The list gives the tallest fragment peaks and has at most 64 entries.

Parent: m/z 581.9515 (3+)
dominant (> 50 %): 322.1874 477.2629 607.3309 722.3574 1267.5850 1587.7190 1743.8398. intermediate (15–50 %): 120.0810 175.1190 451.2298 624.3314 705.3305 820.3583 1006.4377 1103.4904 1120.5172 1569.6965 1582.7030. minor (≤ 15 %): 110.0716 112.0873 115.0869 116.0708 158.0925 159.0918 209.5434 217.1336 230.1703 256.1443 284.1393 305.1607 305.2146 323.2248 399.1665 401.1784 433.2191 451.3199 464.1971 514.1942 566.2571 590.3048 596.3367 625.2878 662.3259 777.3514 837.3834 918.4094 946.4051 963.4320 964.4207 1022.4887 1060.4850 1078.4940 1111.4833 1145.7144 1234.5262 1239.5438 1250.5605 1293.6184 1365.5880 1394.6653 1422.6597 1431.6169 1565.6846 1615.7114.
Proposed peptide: (tmtpro)-GDFPWDDREFR
Probability correct: 0.99
Mods: a TMTpro tag on the N-terminus
Calculated mass: 1742.8337 Da
Share of listed intensity explained: 76%
Bonds covered: 8 of 10
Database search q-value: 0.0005
From protein: AFG3-like protein 2 (AFG3L2, A0A9F2N5S4)
Protein's organism: Python bivittatus
Observed mass: 1742.833 Da
Residues whose order the peaks leave open: G1-D2, P4-W5
Annotated peaks: [(112.09, "imm R-NH3"), (120.08, "imm F"), (158.09, "y1-NH3"), (159.09, "imm W"), (175.12, "y1"), (256.14, "PW-CO internal"), (284.14, "PW internal"), (305.16, "y2-NH3"), (305.21, "tag ion"), (322.19, "y2"), (399.17, "PWD internal"), (401.18, "DRE internal"), (433.22, "y3-H2O"), (451.23, "y3"), (477.26, "b2"), (514.19, "PWDD internal"), (590.30, "y4-NH3"), (596.34, "a3"), (607.33, "y4"), (624.33, "b3"), (625.29, "y9-H2O 2+"), (705.33, "y5-NH3"), (722.36, "y5"), (820.36, "y6-NH3"), (837.38, "y6"), (1006.44, "y7-NH3"), (1022.49, "b6"), (1103.49, "y8-NH3"), (1120.52, "y8"), (1250.56, "y9-NH3"), (1267.59, "y9"), (1293.62, "b8"), (1365.59, "y10-NH3"), (1394.67, "a9"), (1422.66, "b9"), (1743.84, "p")]

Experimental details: The sample material stems from Python bivittatus. Conditions of this sample: material: heart ventricle tissue; mixed: pooled feeding timepoints (TMT multiplex). The protease used was trypsin. The experiment used Q Exactive HF-X as its mass spectrometer. Fragment peaks have been charge-reduced to 1+ wherever their charge could be determined.